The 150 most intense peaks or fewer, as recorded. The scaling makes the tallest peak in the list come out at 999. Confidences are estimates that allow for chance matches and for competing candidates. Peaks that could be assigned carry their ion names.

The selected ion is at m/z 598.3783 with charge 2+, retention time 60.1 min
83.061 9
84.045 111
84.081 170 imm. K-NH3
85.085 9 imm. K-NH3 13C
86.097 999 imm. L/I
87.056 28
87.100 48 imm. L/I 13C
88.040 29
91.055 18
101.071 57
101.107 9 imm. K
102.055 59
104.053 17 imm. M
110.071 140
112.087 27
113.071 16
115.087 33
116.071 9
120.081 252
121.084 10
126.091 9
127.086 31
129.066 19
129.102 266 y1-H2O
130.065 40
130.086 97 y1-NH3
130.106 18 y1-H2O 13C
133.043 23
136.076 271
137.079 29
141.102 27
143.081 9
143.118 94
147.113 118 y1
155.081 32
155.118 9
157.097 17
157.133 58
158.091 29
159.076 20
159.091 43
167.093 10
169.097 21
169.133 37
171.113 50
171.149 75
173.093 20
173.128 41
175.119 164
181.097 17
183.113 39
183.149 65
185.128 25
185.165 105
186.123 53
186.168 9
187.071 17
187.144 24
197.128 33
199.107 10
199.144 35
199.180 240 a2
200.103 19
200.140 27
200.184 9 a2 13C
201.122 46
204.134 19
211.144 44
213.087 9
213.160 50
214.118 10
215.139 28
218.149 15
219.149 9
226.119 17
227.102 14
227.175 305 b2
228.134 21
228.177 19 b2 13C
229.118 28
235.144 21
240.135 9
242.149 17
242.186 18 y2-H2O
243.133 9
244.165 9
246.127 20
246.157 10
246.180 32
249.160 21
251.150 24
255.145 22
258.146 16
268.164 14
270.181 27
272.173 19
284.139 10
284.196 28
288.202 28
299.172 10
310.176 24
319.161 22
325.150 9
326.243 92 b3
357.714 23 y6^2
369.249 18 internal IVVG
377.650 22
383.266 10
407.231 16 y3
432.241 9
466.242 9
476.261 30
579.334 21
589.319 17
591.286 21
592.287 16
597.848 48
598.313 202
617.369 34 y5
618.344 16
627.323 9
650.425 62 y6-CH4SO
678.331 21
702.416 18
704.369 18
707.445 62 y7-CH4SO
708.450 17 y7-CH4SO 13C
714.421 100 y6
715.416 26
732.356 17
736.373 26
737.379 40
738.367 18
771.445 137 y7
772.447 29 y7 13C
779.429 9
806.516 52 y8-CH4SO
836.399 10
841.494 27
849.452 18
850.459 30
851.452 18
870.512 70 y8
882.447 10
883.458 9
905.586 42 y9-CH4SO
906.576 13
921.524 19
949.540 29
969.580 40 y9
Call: IIVVGPPLM[+15.9949]IK (confident)
Elemental formula: C57H102N12O13S
Theoretical neutral mass: 1194.7410 Da
Bonds covered: 7 of 10
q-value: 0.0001
Measured neutral mass: 1194.742 Da
Stretches of unproven order: P7-L8, M9-I10

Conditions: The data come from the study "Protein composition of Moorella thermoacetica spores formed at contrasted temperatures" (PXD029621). The sample originates from Moorella thermoacetica ATCC 39073. Spores lysed by bead beating, proteins given a short SDS-PAGE migration and in-gel trypsin digestion; nanoLC C18 75-min gradient on a Q Exactive Plus, data-dependent HCD, label-free spectral counting. Sample details: strain: ATCC 39073; material: spores; treatment: sporulation at 55 °C; medium: meat liver agar; extract: total spore protein extract. Protein digestion was performed with trypsin. Fragment spectra were generated by HCD and measured on Exactive Plus.